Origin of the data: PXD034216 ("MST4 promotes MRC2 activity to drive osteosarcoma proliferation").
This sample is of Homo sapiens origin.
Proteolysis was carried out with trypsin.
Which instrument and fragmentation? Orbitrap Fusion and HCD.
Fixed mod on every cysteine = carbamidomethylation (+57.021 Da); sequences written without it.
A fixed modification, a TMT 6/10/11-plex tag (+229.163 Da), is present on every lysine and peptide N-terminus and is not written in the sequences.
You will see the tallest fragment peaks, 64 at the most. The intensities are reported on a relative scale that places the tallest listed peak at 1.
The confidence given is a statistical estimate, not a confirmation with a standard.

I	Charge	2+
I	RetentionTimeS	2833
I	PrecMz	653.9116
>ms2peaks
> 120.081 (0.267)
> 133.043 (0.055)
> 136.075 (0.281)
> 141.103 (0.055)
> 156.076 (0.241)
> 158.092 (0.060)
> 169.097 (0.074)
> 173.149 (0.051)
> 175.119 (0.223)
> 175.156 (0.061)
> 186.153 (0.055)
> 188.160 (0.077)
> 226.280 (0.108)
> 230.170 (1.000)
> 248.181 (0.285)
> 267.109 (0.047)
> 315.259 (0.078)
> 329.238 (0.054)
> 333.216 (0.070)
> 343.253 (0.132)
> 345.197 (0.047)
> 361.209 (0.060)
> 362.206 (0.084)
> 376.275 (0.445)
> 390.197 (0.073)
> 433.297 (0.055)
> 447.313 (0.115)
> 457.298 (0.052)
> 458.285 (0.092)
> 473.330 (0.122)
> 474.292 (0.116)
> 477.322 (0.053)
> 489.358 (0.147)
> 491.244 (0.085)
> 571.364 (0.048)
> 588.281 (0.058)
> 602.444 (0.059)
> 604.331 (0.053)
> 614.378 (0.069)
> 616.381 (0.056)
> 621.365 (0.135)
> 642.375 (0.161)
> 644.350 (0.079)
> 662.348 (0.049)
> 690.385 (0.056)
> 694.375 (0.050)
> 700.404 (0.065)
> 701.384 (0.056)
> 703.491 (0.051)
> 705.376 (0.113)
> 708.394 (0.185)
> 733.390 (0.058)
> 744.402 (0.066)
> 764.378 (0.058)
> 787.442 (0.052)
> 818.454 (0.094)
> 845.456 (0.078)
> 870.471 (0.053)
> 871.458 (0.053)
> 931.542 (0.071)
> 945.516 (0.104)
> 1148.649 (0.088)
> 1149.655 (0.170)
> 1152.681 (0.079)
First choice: CTLTLLK
Match probability: 99%
Modifications: only the fixed ones
Chemical formula: C53[13C]8H109N11[15N]2O15S
Calculated mass: 1305.8096 Da
Precursor error: -0.7 ppm
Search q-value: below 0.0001
Fragment assignments: immonium C(cam) = 133.043, tag ion = 230.170, a1 = 362.206, y1 = 376.275, b1 = 390.197, y2 = 489.358, b2 = 491.244, y3 = 602.444, b3 = 604.331, y4 = 703.491, b4 = 705.376, b5 = 818.454, b6 = 931.542